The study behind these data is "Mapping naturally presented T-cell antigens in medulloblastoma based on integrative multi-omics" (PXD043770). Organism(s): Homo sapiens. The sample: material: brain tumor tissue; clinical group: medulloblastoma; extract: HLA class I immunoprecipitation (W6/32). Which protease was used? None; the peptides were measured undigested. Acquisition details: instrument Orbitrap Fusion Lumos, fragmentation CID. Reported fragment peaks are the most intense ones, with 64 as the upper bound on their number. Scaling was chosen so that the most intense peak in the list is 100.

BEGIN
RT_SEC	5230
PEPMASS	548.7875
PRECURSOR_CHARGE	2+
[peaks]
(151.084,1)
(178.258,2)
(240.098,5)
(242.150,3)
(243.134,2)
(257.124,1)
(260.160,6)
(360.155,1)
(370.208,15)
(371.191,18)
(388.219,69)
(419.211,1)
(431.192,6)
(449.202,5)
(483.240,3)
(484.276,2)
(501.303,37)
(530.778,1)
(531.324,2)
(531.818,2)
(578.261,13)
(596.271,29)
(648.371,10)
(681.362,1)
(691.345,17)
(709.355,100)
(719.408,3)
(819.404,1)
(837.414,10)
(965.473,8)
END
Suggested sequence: ETFAFIQQL
P(correct): 0.99
Other possibilities: none close
PTMs: none
Chemical formula: C52H77N11O15
Bonds covered: 6 of 8
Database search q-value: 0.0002
Source protein: Nesprin-2 (SYNE2, Q8WXH0)
Protein positions: 6019-6027
Precursor neutral mass: 1095.560 Da
Annotation: y2-H2O = 242.150; y2-NH3 = 243.134; internal QQ = 257.124; y2 = 260.160; b3-H2O = 360.155; y3-H2O = 370.208; y3-NH3 = 371.191; y3 = 388.219; b4-H2O = 431.192; b4 = 449.202; y4-NH3 = 484.276; y4 = 501.303; b5-H2O = 578.261; b5 = 596.271; y5 = 648.371; a6 = 681.362; b6-H2O = 691.345; b6 = 709.355; y6 = 719.408; b7-H2O = 819.404; b7 = 837.414; b8 = 965.473